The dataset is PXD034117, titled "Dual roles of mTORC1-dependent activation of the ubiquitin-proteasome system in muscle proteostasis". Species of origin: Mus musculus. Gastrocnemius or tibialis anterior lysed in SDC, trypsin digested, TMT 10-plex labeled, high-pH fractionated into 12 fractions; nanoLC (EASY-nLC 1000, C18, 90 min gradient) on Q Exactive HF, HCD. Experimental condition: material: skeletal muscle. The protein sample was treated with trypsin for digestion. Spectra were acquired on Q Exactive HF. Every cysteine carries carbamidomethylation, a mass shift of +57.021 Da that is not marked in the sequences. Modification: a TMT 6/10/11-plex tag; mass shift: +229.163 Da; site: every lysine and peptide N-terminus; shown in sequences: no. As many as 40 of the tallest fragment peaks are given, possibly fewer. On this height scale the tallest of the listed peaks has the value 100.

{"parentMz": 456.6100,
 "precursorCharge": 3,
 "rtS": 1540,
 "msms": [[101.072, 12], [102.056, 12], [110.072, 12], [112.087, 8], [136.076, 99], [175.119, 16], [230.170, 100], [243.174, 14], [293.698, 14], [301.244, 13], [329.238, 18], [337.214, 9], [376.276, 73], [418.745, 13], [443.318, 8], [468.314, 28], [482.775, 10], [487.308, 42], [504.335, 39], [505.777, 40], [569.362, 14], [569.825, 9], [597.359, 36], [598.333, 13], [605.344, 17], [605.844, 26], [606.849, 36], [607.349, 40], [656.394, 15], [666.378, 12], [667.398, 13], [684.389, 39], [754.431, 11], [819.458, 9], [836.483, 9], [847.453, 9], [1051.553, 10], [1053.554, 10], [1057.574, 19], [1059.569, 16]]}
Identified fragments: 376.276 y1; 504.335 y2; 667.398 y3; 754.431 y4; 329.238 b1; 243.174 b2++; 487.308 y2-NH3; 468.314 b2-NH3; 597.359 b3-NH3; 684.389 b4-NH3; 847.453 b5-NH3; 301.244 a1; 101.072 Imm-Q; 102.056 Imm-E; 112.087 Imm-R-NH3; 136.076 Imm-Y; 230.170 cleaved tag
Hits: {"VRESYQK": 0.99}
Modifications: only the fixed ones
Calculated monoisotopic mass: 1366.7974 Da
Precursor error: +7.8 ppm
Matched intensity: 60%
Bonds covered: 6 of 6
Protein: NAD(P) transhydrogenase, mitochondrial (Nnt, Q61941)
Species: Mus musculus
Observed mass: 1366.808 Da
Residues whose order the peaks leave open: none